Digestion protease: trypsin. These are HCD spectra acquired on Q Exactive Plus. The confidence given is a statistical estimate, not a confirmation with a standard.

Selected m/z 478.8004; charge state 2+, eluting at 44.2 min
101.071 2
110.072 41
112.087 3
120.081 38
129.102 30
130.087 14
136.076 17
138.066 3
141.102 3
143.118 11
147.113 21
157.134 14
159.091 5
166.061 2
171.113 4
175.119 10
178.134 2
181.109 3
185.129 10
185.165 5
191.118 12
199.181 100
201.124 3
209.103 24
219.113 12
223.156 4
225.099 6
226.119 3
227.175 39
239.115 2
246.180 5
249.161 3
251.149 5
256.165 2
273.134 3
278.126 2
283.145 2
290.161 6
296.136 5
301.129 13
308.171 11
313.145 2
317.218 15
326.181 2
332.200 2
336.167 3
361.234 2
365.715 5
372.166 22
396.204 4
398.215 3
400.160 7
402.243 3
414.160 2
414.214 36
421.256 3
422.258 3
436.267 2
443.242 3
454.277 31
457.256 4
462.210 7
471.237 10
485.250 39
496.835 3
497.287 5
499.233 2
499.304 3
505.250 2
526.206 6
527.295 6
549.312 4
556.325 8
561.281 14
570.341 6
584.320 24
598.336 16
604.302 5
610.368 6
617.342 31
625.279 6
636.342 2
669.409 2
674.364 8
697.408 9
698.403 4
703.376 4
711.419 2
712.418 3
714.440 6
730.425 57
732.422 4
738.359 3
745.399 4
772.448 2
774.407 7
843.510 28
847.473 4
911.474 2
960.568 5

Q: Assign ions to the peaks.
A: y1 +K (147.113) | y2 +V (246.180) | y3 +A (317.218) | y4 +H (454.277) | y5 +Y (617.342) | y6 +L (730.425) | y6^2 (365.715) | y7 +L (843.510) | y7^2 (422.258) | b2 +IL (227.175) | b6 (711.419) | y1-H2O (129.102) | y1-NH3 (130.087) | y4-H2O (436.267) | a2 (199.181) | internal-AV-CO (143.118) | internal-AV (171.113) | internal-HA-CO (181.109) | internal-HA (209.103) | internal-YH-CO (273.134) | internal-YH (301.129) | internal-HAV (308.171) | internal-YHA (372.166) | internal-LYH (414.214) | internal-YHAV (471.237) | internal-LYHA (485.250) | internal-LLYH (527.295) | immonium H (110.072) | immonium Y (136.076)

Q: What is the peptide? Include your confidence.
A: ILLYHAVK
Estimated probability: 99%